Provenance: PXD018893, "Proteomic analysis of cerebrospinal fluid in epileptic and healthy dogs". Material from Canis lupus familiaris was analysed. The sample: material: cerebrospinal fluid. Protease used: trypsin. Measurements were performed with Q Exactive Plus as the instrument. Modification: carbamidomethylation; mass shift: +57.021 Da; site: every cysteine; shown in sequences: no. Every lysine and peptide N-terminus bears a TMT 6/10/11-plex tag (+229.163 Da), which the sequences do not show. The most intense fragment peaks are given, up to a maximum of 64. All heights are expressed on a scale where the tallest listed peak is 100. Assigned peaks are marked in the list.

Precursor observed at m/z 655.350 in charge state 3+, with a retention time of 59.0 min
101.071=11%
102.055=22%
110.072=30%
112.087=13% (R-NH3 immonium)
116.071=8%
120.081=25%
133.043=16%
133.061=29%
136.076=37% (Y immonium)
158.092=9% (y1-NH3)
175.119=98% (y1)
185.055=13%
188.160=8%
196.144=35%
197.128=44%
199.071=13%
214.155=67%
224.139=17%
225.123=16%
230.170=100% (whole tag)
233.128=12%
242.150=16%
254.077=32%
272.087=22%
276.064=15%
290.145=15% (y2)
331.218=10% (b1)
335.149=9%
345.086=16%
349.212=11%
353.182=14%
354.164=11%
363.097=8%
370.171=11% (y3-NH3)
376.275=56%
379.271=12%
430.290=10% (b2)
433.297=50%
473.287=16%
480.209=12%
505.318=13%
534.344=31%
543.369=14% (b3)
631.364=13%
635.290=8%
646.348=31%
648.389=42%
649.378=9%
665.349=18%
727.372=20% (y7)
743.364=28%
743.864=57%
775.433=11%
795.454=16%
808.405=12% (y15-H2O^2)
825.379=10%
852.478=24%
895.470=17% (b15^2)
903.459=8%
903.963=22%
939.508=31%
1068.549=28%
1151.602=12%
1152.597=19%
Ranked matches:
* TVIYSSSNRPSGVPDR - very likely
Elemental formula: C81[13C]4H139N24[15N]O28
Monoisotopic mass: 1963.0326 Da
Bond coverage: 6 of 15
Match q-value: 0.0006
Measured neutral mass: 1963.028 Da
Order taken from the database: Y4-R9, P10-P14